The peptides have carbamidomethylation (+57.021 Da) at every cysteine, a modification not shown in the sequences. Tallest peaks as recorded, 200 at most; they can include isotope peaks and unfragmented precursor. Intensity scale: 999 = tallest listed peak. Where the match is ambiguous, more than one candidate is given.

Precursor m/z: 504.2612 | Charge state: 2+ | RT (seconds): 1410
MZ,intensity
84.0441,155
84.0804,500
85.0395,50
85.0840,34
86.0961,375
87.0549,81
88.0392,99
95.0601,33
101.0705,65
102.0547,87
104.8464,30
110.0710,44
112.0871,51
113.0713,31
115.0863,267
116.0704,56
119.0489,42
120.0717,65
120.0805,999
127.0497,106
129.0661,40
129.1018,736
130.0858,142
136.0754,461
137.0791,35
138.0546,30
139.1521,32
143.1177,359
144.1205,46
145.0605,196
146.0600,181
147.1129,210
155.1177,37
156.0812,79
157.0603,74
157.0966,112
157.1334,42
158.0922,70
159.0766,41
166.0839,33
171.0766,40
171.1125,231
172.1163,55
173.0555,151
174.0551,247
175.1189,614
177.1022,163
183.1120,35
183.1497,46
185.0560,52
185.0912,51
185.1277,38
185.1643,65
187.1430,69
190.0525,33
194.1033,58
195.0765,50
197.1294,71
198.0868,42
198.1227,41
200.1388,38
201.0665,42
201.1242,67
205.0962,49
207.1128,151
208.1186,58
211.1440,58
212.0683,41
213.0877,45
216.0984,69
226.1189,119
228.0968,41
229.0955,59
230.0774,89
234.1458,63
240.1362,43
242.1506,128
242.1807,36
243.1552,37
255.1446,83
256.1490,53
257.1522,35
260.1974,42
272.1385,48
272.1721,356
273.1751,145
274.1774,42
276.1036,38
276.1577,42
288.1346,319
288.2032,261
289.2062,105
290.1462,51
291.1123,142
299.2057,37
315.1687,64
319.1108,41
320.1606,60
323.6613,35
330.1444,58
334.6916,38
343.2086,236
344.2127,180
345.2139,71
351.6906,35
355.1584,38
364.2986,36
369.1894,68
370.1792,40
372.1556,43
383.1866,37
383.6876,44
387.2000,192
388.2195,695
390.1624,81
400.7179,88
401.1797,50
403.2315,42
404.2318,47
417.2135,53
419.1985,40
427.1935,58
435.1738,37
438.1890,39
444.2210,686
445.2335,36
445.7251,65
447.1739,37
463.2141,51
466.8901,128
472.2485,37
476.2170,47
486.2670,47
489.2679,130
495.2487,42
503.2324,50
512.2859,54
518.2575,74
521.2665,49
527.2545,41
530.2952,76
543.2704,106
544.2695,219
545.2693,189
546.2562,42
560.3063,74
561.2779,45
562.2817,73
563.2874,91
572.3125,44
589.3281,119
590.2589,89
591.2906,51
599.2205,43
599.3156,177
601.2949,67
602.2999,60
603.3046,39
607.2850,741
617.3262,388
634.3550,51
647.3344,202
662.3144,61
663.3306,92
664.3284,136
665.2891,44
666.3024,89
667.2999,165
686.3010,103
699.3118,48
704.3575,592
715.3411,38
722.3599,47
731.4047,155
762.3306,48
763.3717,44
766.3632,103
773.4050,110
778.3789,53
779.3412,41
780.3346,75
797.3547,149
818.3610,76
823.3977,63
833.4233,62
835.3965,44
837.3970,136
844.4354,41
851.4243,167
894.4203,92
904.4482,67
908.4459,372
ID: VGFGSATPGSK - 0.99
Modifications: none; Formula: C44H70N12O15; Theoretical neutral mass: 1006.5084 Da; Bond coverage: 9 of 10; From protein: Fasciclin-like arabinogalactan protein 10 (KIW84_033783, A0A9D4XWT6); Protein positions: 135-145; Taxon: Pisum sativum; Precursor neutral mass: 1006.508 Da; Order taken from the database: P8-G9
Annotated peaks: immonium K-NH3 at 84.0804; immonium K-NH3 isotope at 85.0840; immonium F at 120.0805; a2 at 129.1018; y1-NH3 at 130.0858; y1 at 147.1129; b2 at 157.0966; int GSA-H2O at 198.0868; int GSA at 216.0984; y2 at 234.1458; y6-NH3²⁺ at 272.1385; y7-H2O²⁺ at 315.1687; y4 at 388.2195; y9-H2O²⁺ at 417.2135; y10-H2O²⁺ at 445.7251; y5 at 489.2679; y6-NH3 at 543.2704; y6 at 560.3063; y7 at 647.3344; y8 at 704.3575; y9-H2O at 833.4233; y9 at 851.4243; y10 at 908.4459

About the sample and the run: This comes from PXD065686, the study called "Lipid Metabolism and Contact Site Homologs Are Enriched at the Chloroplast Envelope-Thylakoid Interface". The sample comes from Lathyrus oleraceus. Proteolytic enzyme: trypsin. Instrument = Orbitrap Eclipse.